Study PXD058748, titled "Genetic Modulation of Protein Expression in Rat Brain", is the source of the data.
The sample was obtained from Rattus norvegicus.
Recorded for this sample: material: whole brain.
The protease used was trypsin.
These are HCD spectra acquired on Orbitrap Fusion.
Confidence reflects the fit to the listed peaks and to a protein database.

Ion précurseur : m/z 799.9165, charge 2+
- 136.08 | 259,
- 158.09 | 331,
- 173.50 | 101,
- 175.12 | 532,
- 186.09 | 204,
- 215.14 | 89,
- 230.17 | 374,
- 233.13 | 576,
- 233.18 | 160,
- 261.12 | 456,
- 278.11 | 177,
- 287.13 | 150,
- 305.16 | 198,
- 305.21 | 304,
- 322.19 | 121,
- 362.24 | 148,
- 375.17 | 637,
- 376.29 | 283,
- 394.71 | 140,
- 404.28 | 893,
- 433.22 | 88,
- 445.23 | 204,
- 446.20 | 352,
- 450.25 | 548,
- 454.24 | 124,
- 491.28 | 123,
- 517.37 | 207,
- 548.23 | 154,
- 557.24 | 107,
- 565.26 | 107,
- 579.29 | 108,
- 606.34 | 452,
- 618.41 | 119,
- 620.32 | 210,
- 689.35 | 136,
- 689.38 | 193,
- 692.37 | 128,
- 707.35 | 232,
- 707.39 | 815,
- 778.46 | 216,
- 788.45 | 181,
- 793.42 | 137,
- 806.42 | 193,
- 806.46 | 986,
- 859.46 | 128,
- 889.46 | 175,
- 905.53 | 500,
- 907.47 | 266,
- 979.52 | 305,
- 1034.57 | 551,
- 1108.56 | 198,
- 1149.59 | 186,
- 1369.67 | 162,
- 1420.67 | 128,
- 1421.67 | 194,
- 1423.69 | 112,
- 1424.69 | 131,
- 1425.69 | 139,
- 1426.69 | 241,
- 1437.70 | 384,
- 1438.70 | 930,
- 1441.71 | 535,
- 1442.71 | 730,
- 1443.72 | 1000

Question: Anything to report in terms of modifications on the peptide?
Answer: Yes, the peptide has a TMTpro tag on the N-terminus.

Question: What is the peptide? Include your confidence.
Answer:
- [+304.2071]-GEESVTLEQFR [very likely, 90%]

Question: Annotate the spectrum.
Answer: {"158.09": "y(1)-NH3", "175.12": "y(1)", "305.16": "y(2)-NH3", "305.21": "whole tag", "322.19": "y(2)", "362.24": "b(1)", "433.22": "y(3)-NH3", "450.25": "y(3)", "491.28": "b(2)", "579.29": "y(4)", "620.32": "b(3)", "692.37": "y(5)", "707.35": "b(4)", "793.42": "y(6)", "806.42": "b(5)", "889.46": "b(6)-H2O", "907.47": "b(6)", "979.52": "y(8)", "1108.56": "y(9)", "1149.59": "b(8)"}

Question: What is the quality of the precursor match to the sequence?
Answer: Taking 799.9209 as the calculated m/z, the error equals -5.5 ppm.